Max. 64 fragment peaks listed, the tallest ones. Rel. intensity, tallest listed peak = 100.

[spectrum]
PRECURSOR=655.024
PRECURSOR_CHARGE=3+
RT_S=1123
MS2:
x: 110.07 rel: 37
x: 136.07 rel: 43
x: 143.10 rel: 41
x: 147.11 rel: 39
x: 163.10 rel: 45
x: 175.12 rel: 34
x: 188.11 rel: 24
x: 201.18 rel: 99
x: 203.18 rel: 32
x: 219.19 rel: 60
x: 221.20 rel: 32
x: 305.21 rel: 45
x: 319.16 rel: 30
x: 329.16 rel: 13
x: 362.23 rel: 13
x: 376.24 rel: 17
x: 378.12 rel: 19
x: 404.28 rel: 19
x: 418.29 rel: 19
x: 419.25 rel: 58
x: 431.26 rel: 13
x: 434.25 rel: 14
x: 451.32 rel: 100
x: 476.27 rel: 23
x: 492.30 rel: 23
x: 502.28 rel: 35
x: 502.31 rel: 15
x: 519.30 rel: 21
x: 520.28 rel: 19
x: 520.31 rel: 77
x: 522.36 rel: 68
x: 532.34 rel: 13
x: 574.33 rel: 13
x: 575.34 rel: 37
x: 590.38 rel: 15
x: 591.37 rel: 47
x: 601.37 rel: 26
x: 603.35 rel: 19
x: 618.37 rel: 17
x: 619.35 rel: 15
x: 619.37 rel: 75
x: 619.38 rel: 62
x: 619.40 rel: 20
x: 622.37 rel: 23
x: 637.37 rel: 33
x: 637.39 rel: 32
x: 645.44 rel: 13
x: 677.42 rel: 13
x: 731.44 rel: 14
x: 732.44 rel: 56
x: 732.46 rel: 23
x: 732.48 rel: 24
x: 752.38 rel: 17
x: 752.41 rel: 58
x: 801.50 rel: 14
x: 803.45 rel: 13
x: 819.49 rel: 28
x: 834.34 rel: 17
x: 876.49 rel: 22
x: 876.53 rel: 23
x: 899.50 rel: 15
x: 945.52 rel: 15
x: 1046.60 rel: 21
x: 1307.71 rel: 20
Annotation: 451.32 y1, 522.36 y2, 637.39 y3, 752.41 y4, 899.50 y5, 419.25 b1, 520.31 b2, 619.37 b3, 732.46 b4, 819.49 b5, 876.49 b6, 502.28 b2-H2O, 945.52 b7-H2O, 1046.60 b8-H2O, 591.37 a3
Assignment: [+304.2054]-NTVLSGSTFDDAK[+304.2054]
Estimated confidence: 99%
Lower-ranked matches: -
Calculated mass: 1962.0519 Da
Bonds covered: 11 of 12
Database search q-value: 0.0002

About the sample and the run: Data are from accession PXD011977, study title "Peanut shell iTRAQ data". Organism(s): Arachis hypogaea. iTRAQ-labelled peptides pooled, fractionated by high-pH (pH 9.8) reversed-phase HPLC on a Prominence system, fractions analysed on a TripleTOF 5600. Sample details: run type: fraction series; material: shell; extract: high-pH reversed-phase peptide fraction; itraq channels: mixed treatment conditions. Proteins were digested with trypsin. Mass spectrometer used: TripleTOF 5600.